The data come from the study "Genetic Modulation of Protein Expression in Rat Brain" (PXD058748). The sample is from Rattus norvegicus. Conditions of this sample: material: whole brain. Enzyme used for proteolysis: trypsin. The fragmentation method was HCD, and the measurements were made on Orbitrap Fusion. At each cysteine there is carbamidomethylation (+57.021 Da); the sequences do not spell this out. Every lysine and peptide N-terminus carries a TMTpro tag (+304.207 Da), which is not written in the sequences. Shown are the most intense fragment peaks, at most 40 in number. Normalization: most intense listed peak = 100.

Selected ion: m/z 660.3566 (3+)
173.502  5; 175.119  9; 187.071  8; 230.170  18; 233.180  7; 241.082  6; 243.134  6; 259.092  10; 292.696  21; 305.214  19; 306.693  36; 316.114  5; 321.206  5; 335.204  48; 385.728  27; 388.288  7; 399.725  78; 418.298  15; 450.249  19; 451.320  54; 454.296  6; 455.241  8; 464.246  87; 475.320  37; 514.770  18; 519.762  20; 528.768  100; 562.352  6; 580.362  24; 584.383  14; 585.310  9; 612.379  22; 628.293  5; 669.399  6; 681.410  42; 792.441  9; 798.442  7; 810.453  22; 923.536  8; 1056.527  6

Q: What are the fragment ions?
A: 451.32 is y1 +K, 580.36 is y2 +E, 681.41 is y3 +T, 810.45 is y4 +E, 923.54 is y5 +L, 418.30 is b1 +L, 475.32 is b2 +G, 612.38 is b3 +H, 306.69 is b3(2+), 669.40 is b4 +G, 335.20 is b4(2+), 798.44 is b5 +E, 399.73 is b5(2+), 464.25 is b6(2+) +E, 1056.53 is b7 +E, 528.77 is b7(2+), 585.31 is b8(2+) +L, 562.35 is y2-18, 792.44 is y4-18, 455.24 is b6-18(2+), 519.76 is b7-18(2+), 584.38 is a3, 187.07 is int GE, 241.08 is int EE-18, 243.13 is int EL, 259.09 is int EE, 316.11 is int GEE, 305.21 is whole tag

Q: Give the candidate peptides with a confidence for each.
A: LGHGEEELETEK
Conf.: confident, 99%
Close rivals: nothing close

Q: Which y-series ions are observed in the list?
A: y1, y2, y3, y4 and y5.

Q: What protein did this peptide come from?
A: RNA helicase aquarius (Aqr, A6HP79), residues 879 to 890.

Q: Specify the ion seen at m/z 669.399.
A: The ion observed at m/z 669.399 is b4. It represents the first 4 residues (LGHG), charge 1+.